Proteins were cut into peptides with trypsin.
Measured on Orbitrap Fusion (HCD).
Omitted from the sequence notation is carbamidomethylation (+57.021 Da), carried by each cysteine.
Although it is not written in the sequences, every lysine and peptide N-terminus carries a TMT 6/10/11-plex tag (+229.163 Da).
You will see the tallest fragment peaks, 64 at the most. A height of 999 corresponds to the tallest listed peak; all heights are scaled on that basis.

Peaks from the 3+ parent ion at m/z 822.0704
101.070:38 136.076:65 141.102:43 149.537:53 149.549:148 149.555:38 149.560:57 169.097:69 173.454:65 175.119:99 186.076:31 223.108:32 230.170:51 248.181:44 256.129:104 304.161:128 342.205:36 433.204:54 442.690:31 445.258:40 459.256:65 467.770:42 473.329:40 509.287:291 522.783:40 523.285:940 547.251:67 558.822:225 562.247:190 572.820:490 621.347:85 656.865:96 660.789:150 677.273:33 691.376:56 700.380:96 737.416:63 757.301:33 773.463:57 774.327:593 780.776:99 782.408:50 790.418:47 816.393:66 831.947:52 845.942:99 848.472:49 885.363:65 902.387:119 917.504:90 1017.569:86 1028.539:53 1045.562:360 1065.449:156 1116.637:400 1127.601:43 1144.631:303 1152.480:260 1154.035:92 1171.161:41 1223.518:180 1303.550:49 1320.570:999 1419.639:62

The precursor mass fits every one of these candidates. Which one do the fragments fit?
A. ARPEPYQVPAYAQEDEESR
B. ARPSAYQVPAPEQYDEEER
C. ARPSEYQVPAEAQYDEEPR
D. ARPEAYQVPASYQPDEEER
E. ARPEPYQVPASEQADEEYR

Answer: D

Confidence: very high, 99%
Labelled peaks: y1 (175.119); y2 (304.161); y3 (433.204); y4 (562.247); y5 (677.273); y6 (774.327); y7 (902.387); y8 (1065.449); y9 (1152.480); y10 (1223.518); y11 (1320.570); y11²⁺ (660.789); y12 (1419.639); b4²⁺ (342.205); b6 (917.504); b6²⁺ (459.256); b7 (1045.562); b7²⁺ (523.285); b8 (1144.631); b8²⁺ (572.820); b9²⁺ (621.347); b10²⁺ (656.865); b11²⁺ (700.380); b13²⁺ (845.942); y6-NH3 (757.301); y7-NH3 (885.363); y7-H2O²⁺ (442.690); y11-NH3 (1303.550); b5-NH3 (737.416); b7-NH3 (1028.539); b8-NH3 (1127.601); b11-H2O²⁺ (691.376); a7 (1017.569); a8 (1116.637); precursor-NH3³⁺ (816.393); internal PA-CO (141.102); internal PA (169.097); internal PAS (256.129); internal PASYQ (547.251); Imm-Q (101.070); Imm-Y (136.076); cleaved tag (230.170)